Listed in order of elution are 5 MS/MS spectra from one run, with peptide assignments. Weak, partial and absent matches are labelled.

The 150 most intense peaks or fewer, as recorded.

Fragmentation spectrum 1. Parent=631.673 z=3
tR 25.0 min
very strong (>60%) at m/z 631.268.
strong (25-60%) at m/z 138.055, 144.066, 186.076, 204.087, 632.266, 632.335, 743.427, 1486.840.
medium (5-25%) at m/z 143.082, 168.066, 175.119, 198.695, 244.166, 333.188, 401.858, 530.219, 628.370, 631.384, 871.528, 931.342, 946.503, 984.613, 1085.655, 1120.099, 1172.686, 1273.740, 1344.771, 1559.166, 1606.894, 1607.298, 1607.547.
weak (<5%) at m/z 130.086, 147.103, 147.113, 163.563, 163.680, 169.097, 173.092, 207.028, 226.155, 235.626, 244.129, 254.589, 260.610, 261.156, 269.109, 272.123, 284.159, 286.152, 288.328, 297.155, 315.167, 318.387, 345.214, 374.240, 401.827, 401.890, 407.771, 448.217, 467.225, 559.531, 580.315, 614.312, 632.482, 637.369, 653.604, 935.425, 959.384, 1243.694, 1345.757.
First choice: AAATSTIKPTVTTPK, carrying O-linked sugar of composition HexNAc2 (+406.159 Da) at an undetermined site (confidence 90%)
Ions assigned: 1486.840 Y0; 743.427 y7; 144.066 ox HexNAc fragment; 138.055 ox HexNAc fragment; 186.076 ox HexNAc-H2O; 204.087 ox HexNAc; 244.166 y2; 871.528 y8; 143.082 b2; 1344.771 y13; 168.066 ox HexNAc-2H2O; 1172.686 y11; 984.613 y9; 1273.740 y12; 628.370 y6-18; 1085.655 y10; 1243.694 b13; 315.167 b4; 345.214 y3; 147.113 y1; 637.369 y12^2; 130.086 y1-17; 173.092 int(AT); 226.155 y2-18; 244.129 int(AAT); 297.155 b4-18

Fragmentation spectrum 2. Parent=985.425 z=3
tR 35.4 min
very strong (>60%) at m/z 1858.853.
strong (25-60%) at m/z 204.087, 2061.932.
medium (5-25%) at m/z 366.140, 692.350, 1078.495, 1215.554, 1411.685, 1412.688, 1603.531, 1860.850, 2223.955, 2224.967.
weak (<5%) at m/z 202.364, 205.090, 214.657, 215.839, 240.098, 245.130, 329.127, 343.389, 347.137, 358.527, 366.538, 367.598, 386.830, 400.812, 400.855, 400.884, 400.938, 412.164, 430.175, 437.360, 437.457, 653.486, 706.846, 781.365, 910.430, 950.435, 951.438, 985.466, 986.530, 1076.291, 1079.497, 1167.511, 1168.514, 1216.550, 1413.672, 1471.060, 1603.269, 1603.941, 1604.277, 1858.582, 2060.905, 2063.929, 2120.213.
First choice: MN[Glycan:HexNAc3Hex3]TTPVHQEEPSFWR (confidence 90%)
Matched intensity: 77%
Ions assigned: 1858.853 Y0; 204.087 ox HexNAc; 2061.932 Y1; 366.140 ox HexHexNAc; 1411.685 y11; 692.350 y5; 1215.554 y9; 1412.688 y11 isotope; 1078.495 y8; 1167.511 b10; 950.435 y7; 781.365 b7; 951.438 y7 isotope; 430.175 b4-18; 1216.550 y9 isotope; 1168.514 b10 isotope; 1079.497 y8 isotope; 205.090 ox HexNAc isotope

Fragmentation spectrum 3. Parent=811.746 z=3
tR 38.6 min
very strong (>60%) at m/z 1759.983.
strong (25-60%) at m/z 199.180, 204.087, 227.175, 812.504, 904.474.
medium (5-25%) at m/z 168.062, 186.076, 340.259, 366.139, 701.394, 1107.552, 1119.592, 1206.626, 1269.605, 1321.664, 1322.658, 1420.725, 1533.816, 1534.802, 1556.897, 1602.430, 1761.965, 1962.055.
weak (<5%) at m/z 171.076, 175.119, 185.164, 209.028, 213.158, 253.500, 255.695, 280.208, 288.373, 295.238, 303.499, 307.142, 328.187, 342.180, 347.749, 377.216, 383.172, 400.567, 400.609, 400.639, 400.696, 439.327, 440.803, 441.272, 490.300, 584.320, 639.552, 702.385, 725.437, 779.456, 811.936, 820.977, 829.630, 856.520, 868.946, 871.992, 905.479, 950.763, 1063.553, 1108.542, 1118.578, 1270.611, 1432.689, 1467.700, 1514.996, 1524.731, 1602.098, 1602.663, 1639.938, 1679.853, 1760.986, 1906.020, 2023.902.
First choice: IILVDSSKPN[Glycan:HexNAc2Hex2Fuc1]LTTR (confidence 90%)
Matched intensity: 47%
Ions assigned: 1759.983 Y1; 204.087 ox HexNAc; 227.175 b2; 199.180 a2; 340.259 b3; 186.076 ox HexNAc-H2O; 1556.897 Y0; 366.139 ox HexHexNAc; 701.394 y6; 328.187 int(LVD); 1118.578 y10; 856.520 b8; 1760.986 Y1 isotope; 185.164 int(LV-28); 175.119 y1; 439.327 b4; 377.216 y3; 441.272 int(ILVD); 490.300 y4; 213.158 int(LV)

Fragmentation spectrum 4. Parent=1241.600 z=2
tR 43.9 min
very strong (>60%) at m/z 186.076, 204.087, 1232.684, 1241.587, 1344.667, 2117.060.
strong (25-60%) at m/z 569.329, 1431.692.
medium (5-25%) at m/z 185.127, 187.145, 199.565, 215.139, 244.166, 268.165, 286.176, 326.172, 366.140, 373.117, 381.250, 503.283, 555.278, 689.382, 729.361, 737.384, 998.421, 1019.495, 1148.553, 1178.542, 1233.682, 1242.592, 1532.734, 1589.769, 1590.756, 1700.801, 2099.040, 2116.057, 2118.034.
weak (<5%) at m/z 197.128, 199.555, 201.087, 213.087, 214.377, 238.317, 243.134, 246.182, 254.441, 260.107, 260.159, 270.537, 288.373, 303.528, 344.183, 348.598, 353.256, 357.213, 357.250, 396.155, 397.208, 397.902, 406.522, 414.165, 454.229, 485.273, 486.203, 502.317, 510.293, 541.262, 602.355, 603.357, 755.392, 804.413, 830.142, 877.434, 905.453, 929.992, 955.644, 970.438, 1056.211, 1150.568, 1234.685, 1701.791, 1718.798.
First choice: ALTIEGTSPVENTDSVQEVK with O-linked sugar of composition HexNAc1Hex1 (+365.132 Da); the site is not settled (confidence 90%)
Ions assigned: 1344.667 y12; 2117.060 Y0; 186.076 ox HexNAc-H2O; 204.087 ox HexNAc; 1431.692 y13; 268.165 b3-18; 1589.769 y15; 366.140 ox HexHexNAc; 1019.495 y9; 286.176 b3; 689.382 y6; 381.250 b4-18; 503.283 y4; 1532.734 y14; 187.145 int(LT-28); 1148.553 y10; 185.127 b2; 215.139 int(LT); 1700.801 y16-18; 326.172 int(PVE); 1718.798 y16; 804.413 y7; 755.392 b8-18; 510.293 b5-18; 1701.791 y16-18 isotope; 243.134 int(IE); 197.128 int(PV); 905.453 y8; 246.182 y2; 602.355 y5; 541.262 int(PVENT); 485.273 y4-18; 357.213 y3-18; 344.183 int(TIE); 603.357 y5 isotope

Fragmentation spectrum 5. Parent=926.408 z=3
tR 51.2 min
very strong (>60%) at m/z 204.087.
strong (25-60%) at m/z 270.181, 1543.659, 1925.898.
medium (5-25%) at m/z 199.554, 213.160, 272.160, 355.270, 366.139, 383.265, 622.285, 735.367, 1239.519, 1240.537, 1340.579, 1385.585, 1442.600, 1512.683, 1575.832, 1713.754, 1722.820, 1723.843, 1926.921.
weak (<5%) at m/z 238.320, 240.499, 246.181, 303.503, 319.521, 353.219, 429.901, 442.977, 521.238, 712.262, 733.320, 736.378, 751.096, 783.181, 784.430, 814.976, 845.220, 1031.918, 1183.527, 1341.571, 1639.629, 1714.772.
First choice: none found

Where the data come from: Sample organism: Schistosoma mansoni. Cleavage enzyme: trypsin.